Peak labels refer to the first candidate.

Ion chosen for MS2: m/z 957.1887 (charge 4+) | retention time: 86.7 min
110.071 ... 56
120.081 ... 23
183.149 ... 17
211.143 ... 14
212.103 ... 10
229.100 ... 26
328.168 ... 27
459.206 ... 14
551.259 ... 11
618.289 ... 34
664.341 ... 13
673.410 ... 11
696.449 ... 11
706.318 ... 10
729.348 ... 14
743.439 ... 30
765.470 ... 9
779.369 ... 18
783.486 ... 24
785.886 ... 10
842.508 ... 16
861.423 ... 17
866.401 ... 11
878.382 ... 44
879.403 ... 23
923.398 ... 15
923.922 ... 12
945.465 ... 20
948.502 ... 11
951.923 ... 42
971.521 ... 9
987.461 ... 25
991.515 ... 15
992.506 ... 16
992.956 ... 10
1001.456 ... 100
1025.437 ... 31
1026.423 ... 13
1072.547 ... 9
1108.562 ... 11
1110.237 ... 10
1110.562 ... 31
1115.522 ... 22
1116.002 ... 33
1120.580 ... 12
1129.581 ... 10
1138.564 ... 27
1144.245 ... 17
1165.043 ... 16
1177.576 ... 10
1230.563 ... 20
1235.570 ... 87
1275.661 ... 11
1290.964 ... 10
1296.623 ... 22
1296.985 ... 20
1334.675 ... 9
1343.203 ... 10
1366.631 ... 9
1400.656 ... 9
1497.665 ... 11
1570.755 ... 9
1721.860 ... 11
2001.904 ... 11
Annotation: y6 706.318 | y8 +GD 878.382 | y9 +F 1025.437 | y11 +PL 1235.570 | y11^2+ 618.289 | y12 +M 1366.631 | y13 +M 1497.665 | b11 1108.562 | b13 +YE 1400.656 | b14^2+ +G 729.348 | b15 +I 1570.755 | b15^2+ 785.886 | b17^2+ +C(cam)N(deam) 923.398 | b18^2+ +G 951.923 | b19 +V 2001.904 | b19^2+ 1001.456 | b21^2+ +PM 1115.522 | b22^2+ +V 1165.043 | b23^2+ +M 1230.563 | b19-NH3^2+ 992.956 | internal PL-CO 183.149 | internal PL 211.143 | internal PM 229.100 | internal VPM 328.168 | internal PMVM 459.206 | Imm-H 110.071 | Imm-F 120.081
Best match: AFITHSGSHGIYEGIC(cam)N(deam)GVPMVMMPLFGDQMDNAK - 85% or none of these - 15%
Modified residues: carbamidomethylation on C16 and deamidation on N17; Elemental formula: C166H253N43O51S5; Explained intensity: 55%; Precursor neutral mass: 3824.726 Da; Order not fixed by the main ion series: A1-I11, Y12-E13, C16-N17, P20-M21, P25-L26, G28-D29, Q30-K35

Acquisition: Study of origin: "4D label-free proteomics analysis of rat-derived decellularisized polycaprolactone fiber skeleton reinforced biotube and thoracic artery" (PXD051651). Sampled organism(s): Rattus norvegicus. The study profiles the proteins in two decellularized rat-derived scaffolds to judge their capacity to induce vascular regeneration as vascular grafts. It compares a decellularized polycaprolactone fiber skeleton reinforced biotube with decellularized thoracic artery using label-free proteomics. The sample: material: decellularized polycaprolactone fiber reinforced biotube. Cleavage enzyme: trypsin. Instrument = Orbitrap Fusion; fragmentation = HCD.